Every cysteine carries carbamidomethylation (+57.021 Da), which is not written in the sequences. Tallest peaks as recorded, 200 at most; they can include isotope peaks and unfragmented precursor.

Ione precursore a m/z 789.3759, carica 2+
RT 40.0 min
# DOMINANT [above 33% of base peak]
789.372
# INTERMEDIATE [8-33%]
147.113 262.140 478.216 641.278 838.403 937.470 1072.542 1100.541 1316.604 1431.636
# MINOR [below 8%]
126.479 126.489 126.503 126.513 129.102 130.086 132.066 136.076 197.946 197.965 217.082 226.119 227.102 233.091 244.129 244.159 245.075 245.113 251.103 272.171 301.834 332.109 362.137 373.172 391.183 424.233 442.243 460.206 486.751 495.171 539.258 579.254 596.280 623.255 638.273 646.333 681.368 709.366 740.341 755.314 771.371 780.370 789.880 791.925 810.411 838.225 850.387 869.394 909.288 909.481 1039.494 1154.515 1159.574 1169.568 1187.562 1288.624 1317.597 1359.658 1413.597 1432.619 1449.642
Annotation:
| m/z | ion |
|---|---|
| 129.102 | y1-H2O |
| 130.086 | y1-NH3 |
| 136.076 | Y immonium |
| 147.113 | y1 |
| 217.082 | internal SE |
| 244.129 | y2-H2O |
| 245.075 | internal ED |
| 245.113 | y2-NH3 |
| 251.103 | b3-NH3 |
| 262.140 | y2 |
| 332.109 | internal SED |
| 373.172 | y3-H2O |
| 391.183 | y3 |
| 424.233 | b4 |
| 442.243 | internal RDGI |
| 460.206 | y4-H2O |
| 478.216 | y4 |
| 495.171 | internal YSED |
| 539.258 | b5 |
| 579.254 | b6-NH3 |
| 596.280 | b6 |
| 623.255 | y5-H2O |
| 641.278 | y5 |
| 681.368 | a7 |
| 709.366 | b7 |
| 740.341 | y6 |
| 780.370 | precursor-H2O++ |
| 789.372 | precursor++ |
| 789.880 | precursor++ isotope |
| 810.411 | a8 |
| 838.403 | b8 |
| 869.394 | y7 |
| 909.481 | a9 |
| 937.470 | b9 |
| 1039.494 | y9 |
| 1072.542 | a10 |
| 1100.541 | b10 |
| 1154.515 | y10 |
| 1159.574 | a11 |
| 1169.568 | b11-H2O |
| 1187.562 | b11 |
| 1288.624 | a12 |
| 1316.604 | b12 |
| 1317.597 | b12 isotope |
| 1431.636 | b13 |
Proposed peptide: [-17.0265]-QGVRDGIEVYSEDK
Chance of being right: 99%
PTMs: cyclisation to pyroglutamate on the N-terminus | Molecular formula: C67H104N18O26 | Calculated monoisotopic mass: 1576.7369 Da | Matched intensity: 94% | Source protein: D-isomer specific 2-hydroxyacid dehydrogenase NAD-binding domain-containing protein (SMACR_09303, A0A8S8ZUD4) | Order not shown by the fragments: Q1-R4

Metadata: Origin (species): Sordaria macrospora. Sample details: strain: R19027 (wild type); genotype: wild type; genome: PRJNA391581; material: mycelium; time: 7 days; medium: BMM liquid medium; method: trypsin digestion, pH 8. Protein digestion was performed with trypsin.